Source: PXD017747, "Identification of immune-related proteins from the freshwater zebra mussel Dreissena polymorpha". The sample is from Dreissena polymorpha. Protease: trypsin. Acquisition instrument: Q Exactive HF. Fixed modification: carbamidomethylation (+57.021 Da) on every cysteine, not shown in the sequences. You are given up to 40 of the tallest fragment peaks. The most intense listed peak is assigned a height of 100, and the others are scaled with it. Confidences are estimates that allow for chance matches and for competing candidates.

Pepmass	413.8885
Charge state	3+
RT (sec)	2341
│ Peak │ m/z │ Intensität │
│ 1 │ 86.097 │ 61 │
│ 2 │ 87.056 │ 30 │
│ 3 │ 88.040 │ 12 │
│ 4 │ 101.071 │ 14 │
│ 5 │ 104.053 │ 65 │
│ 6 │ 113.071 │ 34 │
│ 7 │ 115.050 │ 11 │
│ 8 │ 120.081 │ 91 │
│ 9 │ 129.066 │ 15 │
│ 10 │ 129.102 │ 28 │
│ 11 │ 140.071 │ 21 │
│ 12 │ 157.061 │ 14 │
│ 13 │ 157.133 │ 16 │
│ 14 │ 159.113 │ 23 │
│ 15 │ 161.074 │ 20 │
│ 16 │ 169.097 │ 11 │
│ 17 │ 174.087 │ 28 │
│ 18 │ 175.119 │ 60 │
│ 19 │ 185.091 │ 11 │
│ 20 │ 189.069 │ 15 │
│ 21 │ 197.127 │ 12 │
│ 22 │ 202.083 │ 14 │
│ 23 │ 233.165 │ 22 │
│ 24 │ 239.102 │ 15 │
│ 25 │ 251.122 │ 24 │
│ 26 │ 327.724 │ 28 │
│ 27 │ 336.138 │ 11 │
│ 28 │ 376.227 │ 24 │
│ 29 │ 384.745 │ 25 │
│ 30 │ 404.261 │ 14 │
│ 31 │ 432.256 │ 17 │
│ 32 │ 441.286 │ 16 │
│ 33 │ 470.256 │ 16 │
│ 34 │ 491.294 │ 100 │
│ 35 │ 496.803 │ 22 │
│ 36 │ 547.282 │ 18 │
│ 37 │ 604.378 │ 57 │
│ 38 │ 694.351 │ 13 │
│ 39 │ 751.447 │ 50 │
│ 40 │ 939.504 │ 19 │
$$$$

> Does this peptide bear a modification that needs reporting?
No reportable modification.

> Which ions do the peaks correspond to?
175.119 → y1
404.261 → y3
491.294 → y4
604.378 → y5
751.447 → y6
376.227 → y6^2
939.504 → y8
470.256 → y8^2
202.083 → b2
87.056 → a1
174.087 → a2
161.074 → int. GM-28
189.069 → int. GM
336.138 → int. GMF
86.097 → L/I immonium
104.053 → M immonium
120.081 → F immonium

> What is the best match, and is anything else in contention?
NSVGMFISTKR (prob. 99%)

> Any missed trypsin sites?
It contains 1, located after K10.